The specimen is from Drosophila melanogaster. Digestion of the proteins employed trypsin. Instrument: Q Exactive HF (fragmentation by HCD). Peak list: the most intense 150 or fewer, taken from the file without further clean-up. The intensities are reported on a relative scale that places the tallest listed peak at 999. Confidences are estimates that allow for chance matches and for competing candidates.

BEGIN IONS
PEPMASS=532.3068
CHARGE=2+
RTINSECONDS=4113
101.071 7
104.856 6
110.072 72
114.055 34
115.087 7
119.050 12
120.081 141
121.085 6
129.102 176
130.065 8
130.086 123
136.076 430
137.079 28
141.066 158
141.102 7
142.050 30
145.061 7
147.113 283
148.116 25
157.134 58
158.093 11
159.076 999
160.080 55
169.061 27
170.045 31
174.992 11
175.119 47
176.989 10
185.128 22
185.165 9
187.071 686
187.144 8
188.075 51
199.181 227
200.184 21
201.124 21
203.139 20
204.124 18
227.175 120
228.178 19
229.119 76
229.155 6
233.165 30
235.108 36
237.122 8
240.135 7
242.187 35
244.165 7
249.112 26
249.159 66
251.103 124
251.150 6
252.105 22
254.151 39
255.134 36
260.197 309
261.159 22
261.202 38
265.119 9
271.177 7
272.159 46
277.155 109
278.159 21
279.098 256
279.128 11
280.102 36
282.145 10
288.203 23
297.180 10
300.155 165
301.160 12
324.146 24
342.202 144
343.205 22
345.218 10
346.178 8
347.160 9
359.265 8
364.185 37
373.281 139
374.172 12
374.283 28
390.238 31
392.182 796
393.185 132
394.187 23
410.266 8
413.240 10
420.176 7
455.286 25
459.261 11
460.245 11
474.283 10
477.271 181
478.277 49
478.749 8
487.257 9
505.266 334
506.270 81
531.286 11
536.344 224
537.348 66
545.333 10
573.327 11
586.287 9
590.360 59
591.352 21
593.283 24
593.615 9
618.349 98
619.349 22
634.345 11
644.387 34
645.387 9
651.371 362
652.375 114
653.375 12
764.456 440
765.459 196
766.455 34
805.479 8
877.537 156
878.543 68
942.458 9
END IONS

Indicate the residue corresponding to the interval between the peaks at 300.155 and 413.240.
Observed 113.085, residue mass 113.084, matched to leucine or isoleucine (L/I).

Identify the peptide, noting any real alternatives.
DALLDYLIK (prob. 0.99)

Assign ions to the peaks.
159.076 a2
392.182 LDY internal
187.071 b2
764.456 y6
136.076 Imm-Y
651.371 y5
505.266 LLDY internal
260.197 y2
147.113 y1
279.098 DY internal
199.181 LL-CO internal
536.344 y4
765.459 y6 13C
129.102 y1-H2O
300.155 b3
877.537 y7
342.202 LLD internal
373.281 y3
393.185 LDY internal 13C
251.103 DY-CO internal
130.086 y1-NH3
227.175 LL internal
652.375 y5 13C
277.155 YL internal
506.270 LLDY internal 13C
229.119 LD internal
878.543 y7 13C
249.159 YL-CO internal
537.348 y4 13C
157.134 AL-CO internal
160.080 a2 13C
188.075 b2 13C
272.159 a3
261.202 y2 13C
280.102 DY internal 13C
242.187 y2-H2O
390.238 YLI internal
137.079 Imm-Y 13C
374.283 y3 13C
169.061 b2-H2O
148.116 y1 13C
394.187 LDY internal 13C2
343.205 LLD internal 13C
185.128 AL internal
252.105 DY-CO internal 13C
200.184 LL-CO internal 13C
278.159 YL internal 13C
201.124 LD-CO internal
228.178 LL internal 13C
653.375 y5 13C2
301.160 b3 13C
634.345 y5-NH3
282.145 b3-H2O
413.240 b4

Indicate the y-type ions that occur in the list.
y1, y2, y3, y4, y5, y6 and y7.